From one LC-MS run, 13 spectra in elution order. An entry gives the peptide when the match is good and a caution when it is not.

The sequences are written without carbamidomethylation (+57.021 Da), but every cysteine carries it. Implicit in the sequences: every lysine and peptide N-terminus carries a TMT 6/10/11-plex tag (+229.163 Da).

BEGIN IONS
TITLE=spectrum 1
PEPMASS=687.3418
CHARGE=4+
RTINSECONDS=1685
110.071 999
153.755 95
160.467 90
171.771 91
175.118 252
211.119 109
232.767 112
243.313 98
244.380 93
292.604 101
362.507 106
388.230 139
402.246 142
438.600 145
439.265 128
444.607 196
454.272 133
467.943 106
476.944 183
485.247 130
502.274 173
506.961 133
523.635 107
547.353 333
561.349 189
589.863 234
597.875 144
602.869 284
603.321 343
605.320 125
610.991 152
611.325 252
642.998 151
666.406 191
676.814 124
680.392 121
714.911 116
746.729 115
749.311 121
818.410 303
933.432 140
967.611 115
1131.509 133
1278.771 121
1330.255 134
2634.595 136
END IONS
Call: RKPGSHT(+79.97)HSASEDNTTNNVR, uncertain; else RKPGSHTHS(+79.97)ASEDNTTNNVR, outside chance
Assigned peaks, assuming the first: H immonium 110.071 | y1 175.118 | y3 388.230 | y4-NH3 485.247 | y4 502.274 | b6²⁺ 561.349 | b7-H3PO4²⁺ 602.869 | y5 603.321 | b9-H3PO4²⁺ 714.911 | y7 818.410 | y8 933.432 | b5-NH3 967.611 | y10-H2O 1131.509

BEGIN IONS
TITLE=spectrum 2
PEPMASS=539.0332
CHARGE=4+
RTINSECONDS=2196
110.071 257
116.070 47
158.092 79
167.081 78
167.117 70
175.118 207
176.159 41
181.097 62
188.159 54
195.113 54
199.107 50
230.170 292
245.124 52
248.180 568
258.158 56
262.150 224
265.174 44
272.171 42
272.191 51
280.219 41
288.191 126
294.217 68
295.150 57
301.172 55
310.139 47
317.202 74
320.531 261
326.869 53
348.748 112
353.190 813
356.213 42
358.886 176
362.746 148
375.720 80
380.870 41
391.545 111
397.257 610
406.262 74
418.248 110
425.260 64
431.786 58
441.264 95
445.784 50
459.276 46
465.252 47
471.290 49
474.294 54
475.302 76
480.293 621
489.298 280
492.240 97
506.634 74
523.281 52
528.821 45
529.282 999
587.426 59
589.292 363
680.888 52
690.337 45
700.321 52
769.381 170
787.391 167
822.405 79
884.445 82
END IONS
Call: KHS(+79.97)PSPPPPTPTESR, probable; else KHSPS(+79.97)PPPPTPTESR, outside chance
Assigned peaks, assuming the first: H immonium 110.071 | y1-NH3 158.092 | internal PP-CO 167.117 | y1 175.118 | internal PT-H2O 181.097 | internal PP 195.113 | internal PT 199.107 | tag ion 230.170 | y2-NH3 245.124 | y2 262.150 | b1²⁺ 294.217 | y5²⁺ 295.150 | b2²⁺ 362.746 | b6³⁺ 391.545 | b3-H3PO4²⁺ 397.257 | b4-H3PO4²⁺ 445.784 | b5-H3PO4²⁺ 489.298 | y4 492.240 | b5-H2O²⁺ 529.282 | b1 587.426 | y5 589.292 | y6 690.337 | y7-H2O 769.381 | y7 787.391 | y8 884.445

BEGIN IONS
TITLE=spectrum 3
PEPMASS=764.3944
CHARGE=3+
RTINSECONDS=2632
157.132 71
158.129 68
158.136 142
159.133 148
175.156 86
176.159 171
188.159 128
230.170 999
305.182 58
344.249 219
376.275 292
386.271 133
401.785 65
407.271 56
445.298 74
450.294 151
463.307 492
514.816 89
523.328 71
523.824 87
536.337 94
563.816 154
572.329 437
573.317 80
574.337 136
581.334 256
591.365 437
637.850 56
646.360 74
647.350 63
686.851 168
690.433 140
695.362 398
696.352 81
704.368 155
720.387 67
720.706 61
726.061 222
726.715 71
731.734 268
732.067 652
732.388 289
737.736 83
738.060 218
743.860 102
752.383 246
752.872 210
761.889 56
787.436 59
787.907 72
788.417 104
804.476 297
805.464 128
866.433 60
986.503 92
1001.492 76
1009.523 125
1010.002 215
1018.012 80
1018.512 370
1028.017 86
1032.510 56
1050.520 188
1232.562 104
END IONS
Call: RSKS(+79.97)EDMDNVQSK, favoured; else RS(+79.97)KSEDMDNVQSK, outside chance
Assigned peaks, assuming the first: tag ion 230.170 | y1 376.275 | b1 386.271 | b3-NH3²⁺ 407.271 | y2-H2O 445.298 | b4-H3PO4²⁺ 450.294 | y2 463.307 | b5-H3PO4²⁺ 514.816 | b6-H3PO4²⁺ 572.329 | y3-NH3 574.337 | y3 591.365 | b7-H3PO4²⁺ 637.850 | y4 690.433 | b8-H3PO4²⁺ 695.362 | p-H3PO4³⁺ 731.734 | p-H3PO4³⁺+i 732.067 | b9-H3PO4²⁺ 752.383 | y5 804.476

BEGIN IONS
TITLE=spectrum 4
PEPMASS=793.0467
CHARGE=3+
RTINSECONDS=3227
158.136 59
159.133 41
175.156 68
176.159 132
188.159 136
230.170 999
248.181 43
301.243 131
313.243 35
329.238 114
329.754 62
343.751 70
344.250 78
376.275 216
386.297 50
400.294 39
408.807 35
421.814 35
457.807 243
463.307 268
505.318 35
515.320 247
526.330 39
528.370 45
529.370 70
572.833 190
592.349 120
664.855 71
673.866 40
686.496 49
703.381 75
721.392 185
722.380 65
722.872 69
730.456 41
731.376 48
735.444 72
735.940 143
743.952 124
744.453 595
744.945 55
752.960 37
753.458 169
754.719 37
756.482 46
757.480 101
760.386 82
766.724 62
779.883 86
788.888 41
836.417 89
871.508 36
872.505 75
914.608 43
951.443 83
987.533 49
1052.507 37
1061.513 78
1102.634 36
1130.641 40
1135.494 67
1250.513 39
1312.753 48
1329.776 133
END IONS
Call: VKLDDDS(+79.97)DDDEESK, secure
Assigned peaks: tag ion 230.170 | a1 301.243 | b1 329.238 | b2²⁺ 343.751 | y1 376.275 | b3²⁺ 400.294 | b4²⁺ 457.807 | y2 463.307 | b5²⁺ 515.320 | b6²⁺ 572.833 | y3 592.349 | b8-H3PO4²⁺ 664.855 | b2 686.496 | y4-H2O 703.381 | y4 721.392 | p-H3PO4³⁺ 760.386 | b10-H3PO4²⁺ 779.883 | y5 836.417 | b4 914.608 | y6 951.443 | y8-H3PO4 1135.494 | y9-H3PO4 1250.513

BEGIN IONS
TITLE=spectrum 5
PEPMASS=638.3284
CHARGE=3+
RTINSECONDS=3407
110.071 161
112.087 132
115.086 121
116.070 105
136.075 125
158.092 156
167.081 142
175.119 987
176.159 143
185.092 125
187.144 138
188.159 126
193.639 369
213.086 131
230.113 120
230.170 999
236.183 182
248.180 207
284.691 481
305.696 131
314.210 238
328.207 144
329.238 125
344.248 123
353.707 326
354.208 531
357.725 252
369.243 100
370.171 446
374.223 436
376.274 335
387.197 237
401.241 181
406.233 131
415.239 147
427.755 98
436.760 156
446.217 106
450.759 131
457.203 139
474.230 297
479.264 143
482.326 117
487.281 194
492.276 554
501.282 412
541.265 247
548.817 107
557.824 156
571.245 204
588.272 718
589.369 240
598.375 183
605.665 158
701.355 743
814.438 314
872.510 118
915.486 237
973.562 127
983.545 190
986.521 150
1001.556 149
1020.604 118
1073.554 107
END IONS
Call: RLS(+79.97)SSSATLLNSPDR, probable
Assigned peaks: R-NH3 immonium 112.087 | y1-NH3 158.092 | internal SP-H2O 167.081 | y1 175.119 | internal SP 185.092 | b1²⁺ 193.639 | internal PD 213.086 | tag ion 230.170 | b3-H3PO4²⁺ 284.691 | b4-H3PO4²⁺ 328.207 | y3-NH3 370.171 | y3 387.197 | b6-H3PO4²⁺ 415.239 | b7-H3PO4²⁺ 450.759 | y4-NH3 457.203 | y4 474.230 | b2-NH3 482.326 | b8-H3PO4²⁺ 501.282 | b8-H2O²⁺ 541.265 | b9-H3PO4²⁺ 557.824 | y5-NH3 571.245 | y5 588.272 | p-H3PO4³⁺ 605.665 | y6 701.355 | y7 814.438 | y8 915.486 | y9 986.521 | b8-H3PO4 1001.556 | y10 1073.554

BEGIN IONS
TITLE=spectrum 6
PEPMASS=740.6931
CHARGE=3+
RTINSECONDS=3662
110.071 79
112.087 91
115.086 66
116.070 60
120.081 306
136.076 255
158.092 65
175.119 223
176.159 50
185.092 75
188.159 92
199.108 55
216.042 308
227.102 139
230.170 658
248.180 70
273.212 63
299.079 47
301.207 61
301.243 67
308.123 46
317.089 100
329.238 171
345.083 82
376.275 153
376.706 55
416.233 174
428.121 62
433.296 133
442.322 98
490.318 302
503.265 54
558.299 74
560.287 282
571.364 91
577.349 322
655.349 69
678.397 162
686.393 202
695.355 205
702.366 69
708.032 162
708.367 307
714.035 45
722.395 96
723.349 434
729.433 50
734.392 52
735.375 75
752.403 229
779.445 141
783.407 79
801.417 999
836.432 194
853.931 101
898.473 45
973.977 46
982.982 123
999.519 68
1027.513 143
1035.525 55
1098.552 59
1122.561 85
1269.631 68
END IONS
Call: ADSGYLFSGSRPPSQVS(+79.97)R, favoured; else ADSGYLFSGSRPPS(+79.97)QVSR, outside chance
Assigned peaks, assuming the first: R-NH3 immonium 112.087 | F immonium 120.081 | Y immonium 136.076 | y1-NH3 158.092 | y1 175.119 | tag ion 230.170 | a1 273.212 | b1 301.207 | internal SGY 308.123 | y7-H3PO4²⁺ 376.706 | b2 416.233 | b3 503.265 | y5-H3PO4 558.299 | b4 560.287 | y6-H3PO4 655.349 | a5 695.355 | p-H3PO4³⁺ 708.032 | p-H3PO4³⁺+i 708.367 | b5 723.349 | y7-H3PO4 752.403 | b6 836.432 | y16-H3PO4²⁺ 853.931

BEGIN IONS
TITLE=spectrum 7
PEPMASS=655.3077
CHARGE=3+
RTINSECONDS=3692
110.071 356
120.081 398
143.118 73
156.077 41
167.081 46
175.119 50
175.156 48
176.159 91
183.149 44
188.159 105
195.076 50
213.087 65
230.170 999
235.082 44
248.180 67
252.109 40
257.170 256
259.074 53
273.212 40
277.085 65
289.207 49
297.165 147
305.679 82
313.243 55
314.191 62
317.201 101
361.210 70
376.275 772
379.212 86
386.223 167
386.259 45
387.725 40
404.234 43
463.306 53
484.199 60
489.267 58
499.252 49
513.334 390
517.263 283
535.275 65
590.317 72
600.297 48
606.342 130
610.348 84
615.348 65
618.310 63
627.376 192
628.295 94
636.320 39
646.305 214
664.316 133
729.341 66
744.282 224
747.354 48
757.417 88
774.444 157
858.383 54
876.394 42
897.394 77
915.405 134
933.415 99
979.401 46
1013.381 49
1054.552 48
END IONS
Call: SS(+79.97)MEM(+15.99)EGIFNHK, probable
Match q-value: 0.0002
Assigned peaks: H immonium 110.071 | F immonium 120.081 | tag ion 230.170 | internal NH 252.109 | y2²⁺ 257.170 | internal EM(+15.99)-H2O 259.074 | internal EM(+15.99) 277.085 | a1 289.207 | y3-NH3²⁺ 305.679 | y3²⁺ 314.191 | b1 317.201 | y1 376.275 | y4-NH3²⁺ 379.212 | b2-H3PO4 386.223 | y4²⁺ 387.725 | b2 484.199 | y2 513.334 | b3-H3PO4 517.263 | y3-NH3 610.348 | y3 627.376 | b4-H3PO4 646.305 | b4 744.282 | y4-NH3 757.417 | y4 774.444 | b7-H3PO4 979.401 | b7-CH4SO 1013.381

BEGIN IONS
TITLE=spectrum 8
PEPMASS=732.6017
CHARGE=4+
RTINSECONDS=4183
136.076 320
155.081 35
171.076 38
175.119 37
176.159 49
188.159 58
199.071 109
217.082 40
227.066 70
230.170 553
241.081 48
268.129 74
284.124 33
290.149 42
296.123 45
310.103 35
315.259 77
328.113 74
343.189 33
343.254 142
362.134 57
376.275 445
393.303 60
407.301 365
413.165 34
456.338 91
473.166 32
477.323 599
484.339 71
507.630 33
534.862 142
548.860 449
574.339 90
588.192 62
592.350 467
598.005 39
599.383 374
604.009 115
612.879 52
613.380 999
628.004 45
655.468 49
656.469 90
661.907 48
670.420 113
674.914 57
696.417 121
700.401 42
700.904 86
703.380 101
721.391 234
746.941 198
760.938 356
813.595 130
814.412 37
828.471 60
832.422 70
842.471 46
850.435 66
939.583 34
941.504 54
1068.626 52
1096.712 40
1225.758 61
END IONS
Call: LLKPGEEPS(+79.97)EYT(+79.97)DEEDTK, probable; else LLKPGEEPS(+79.97)EY(+79.97)TDEEDTK, outside chance
Assigned peaks, assuming the first: Y immonium 136.076 | internal PG 155.081 | internal DT-H2O 199.071 | internal DT 217.082 | tag ion 230.170 | internal PGE 284.124 | a1 315.259 | b1 343.254 | y1 376.275 | b3²⁺ 407.301 | internal PGEE 413.165 | b2 456.338 | y2 477.323 | b5²⁺ 484.339 | b6²⁺ 548.860 | y3-H2O 574.339 | y3 592.350 | b7²⁺ 613.380 | b8²⁺ 661.907 | b9-H3PO4²⁺ 696.417 | y4-H2O 703.380 | y4 721.391 | b10-H3PO4²⁺ 760.938 | b3 813.595 | y5-H2O 832.422 | b11-H3PO4²⁺ 842.471 | y5 850.435 | b6 1096.712 | b7 1225.758

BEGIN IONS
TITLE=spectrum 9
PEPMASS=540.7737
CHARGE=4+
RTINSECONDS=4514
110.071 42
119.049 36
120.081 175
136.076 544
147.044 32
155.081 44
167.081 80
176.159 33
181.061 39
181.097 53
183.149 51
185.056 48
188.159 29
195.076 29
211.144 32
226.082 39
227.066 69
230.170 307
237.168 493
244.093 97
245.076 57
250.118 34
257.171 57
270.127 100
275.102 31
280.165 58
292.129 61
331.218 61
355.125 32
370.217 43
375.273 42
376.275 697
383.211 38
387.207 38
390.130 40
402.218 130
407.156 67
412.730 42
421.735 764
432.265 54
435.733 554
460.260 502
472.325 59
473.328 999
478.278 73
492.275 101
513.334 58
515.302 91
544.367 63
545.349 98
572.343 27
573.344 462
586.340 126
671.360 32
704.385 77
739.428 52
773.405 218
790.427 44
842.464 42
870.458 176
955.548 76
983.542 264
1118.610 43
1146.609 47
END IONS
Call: TEIMS(+79.97)PLYQDEAPK, secure
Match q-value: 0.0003
Assigned peaks: Y immonium 136.076 | internal PL-CO 183.149 | internal PL 211.144 | internal DE-H2O 227.066 | tag ion 230.170 | y2²⁺ 237.168 | internal QD 244.093 | internal DE 245.076 | internal YQ 292.129 | b1 331.218 | y1 376.275 | internal YQD 407.156 | a2 432.265 | b2 460.260 | y2 473.328 | y3 544.367 | a3 545.349 | b3 573.344 | b4 704.385 | b5-H3PO4 773.405 | b6-H3PO4 870.458 | b7-H3PO4 983.542 | b8-H3PO4 1146.609

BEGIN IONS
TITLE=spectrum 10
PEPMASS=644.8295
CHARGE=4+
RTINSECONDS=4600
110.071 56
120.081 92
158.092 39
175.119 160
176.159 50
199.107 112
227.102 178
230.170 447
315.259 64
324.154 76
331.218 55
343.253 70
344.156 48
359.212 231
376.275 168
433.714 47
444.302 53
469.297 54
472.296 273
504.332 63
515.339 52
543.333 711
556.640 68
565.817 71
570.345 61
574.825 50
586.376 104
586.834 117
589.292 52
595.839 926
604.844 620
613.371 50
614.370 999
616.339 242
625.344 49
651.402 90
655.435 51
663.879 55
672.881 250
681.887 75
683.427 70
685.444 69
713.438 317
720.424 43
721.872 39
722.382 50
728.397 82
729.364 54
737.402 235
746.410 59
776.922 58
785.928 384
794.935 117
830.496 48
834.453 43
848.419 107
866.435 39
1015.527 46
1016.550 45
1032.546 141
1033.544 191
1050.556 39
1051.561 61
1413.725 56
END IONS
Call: ELAAVPPELT(+79.97)GSRQS(+79.97)FQK, favoured; else ELAAVPPELT(+79.97)GS(+79.97)RQSFQK, outside chance; else ELAAVPPELTGS(+79.97)RQS(+79.97)FQK, outside chance
Assigned peaks, assuming the first: F immonium 120.081 | tag ion 230.170 | internal PPE 324.154 | a1 331.218 | b1 359.212 | y1 376.275 | a2 444.302 | b2 472.296 | y2 504.332 | a3 515.339 | b3 543.333 | y8-H3PO4²⁺ 574.825 | a4 586.376 | b4 614.370 | y3 651.402 | a5 685.444 | b5 713.438 | y4-H3PO4 720.424 | y10-H3PO4²⁺ 721.872

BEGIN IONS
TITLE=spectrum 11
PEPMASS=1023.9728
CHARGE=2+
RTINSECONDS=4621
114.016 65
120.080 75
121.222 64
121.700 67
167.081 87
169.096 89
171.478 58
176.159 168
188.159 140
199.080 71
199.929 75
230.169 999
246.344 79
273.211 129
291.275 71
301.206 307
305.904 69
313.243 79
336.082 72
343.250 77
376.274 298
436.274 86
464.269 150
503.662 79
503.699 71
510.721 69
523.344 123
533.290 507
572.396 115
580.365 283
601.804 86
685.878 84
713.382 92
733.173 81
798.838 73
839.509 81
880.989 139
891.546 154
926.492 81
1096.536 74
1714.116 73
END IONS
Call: AYS(+79.97)PTCS(+79.97)PTLGFK, favoured; else AYS(+79.97)PT(+79.97)CSPTLGFK, outside chance
Assigned peaks, assuming the first: F immonium 120.080 | tag ion 230.169 | a1 273.211 | b1 301.206 | y1 376.274 | a2 436.274 | b2 464.269 | y2 523.344 | b3-H3PO4 533.290 | y3 580.365 | y6 891.546

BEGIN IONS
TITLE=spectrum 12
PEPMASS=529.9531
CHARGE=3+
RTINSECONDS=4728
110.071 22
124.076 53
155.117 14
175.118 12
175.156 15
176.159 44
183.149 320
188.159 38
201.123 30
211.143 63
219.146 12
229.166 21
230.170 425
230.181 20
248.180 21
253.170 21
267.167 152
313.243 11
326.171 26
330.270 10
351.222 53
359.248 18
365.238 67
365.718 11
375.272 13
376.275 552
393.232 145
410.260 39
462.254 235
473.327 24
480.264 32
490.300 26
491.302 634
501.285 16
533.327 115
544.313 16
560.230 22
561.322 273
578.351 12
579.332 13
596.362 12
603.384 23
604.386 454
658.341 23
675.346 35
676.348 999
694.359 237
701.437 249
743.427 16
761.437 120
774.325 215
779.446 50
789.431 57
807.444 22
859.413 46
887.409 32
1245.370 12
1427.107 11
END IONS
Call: YS(+79.97)VDIPLDK, secure
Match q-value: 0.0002
Assigned peaks: internal IP-CO 183.149 | internal IP 211.143 | tag ion 230.170 | internal DIP 326.171 | y4²⁺ 351.222 | y1-NH3 359.248 | a1 365.238 | y1 376.275 | b1 393.232 | b2-H3PO4 462.254 | y2 491.302 | b2 560.230 | b3-H3PO4 561.322 | y3 604.386 | b4-H3PO4 676.348 | y4 701.437 | b4 774.325 | b5-H3PO4 789.431 | a5 859.413 | b5 887.409

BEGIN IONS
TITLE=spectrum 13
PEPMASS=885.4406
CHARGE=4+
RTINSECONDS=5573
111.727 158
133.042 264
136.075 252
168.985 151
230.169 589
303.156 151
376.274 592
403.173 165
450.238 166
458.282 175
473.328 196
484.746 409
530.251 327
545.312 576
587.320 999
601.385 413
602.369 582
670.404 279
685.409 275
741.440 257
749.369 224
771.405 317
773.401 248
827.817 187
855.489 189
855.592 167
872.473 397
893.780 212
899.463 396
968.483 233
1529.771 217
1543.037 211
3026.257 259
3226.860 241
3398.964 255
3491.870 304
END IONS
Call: VEEPSQCLASGTAISELIIEDNNAS(+79.97)PQK, probable
Assigned peaks: C(cam) immonium 133.042 | tag ion 230.169 | y1 376.274 | b2 458.282 | b3 587.320 | y3 601.385 | y4-H3PO4 670.404 | y5-H3PO4 741.440 | b5 771.405 | y6-H3PO4 855.489 | b6 899.463

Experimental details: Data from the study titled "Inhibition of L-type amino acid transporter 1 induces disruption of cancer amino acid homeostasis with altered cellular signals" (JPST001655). Species: Homo sapiens. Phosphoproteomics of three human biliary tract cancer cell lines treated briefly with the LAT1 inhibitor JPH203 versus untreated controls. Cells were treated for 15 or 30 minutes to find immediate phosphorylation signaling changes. Tryptic phosphopeptides enriched by Fe(III)-IMAC, TMT 10-plex labeled, mixed, high pH C18 fractionated; nano LC-MS/MS on Q Exactive, MS2-based TMT quantitation. Proteolytic enzyme: trypsin. Which instrument? Q Exactive.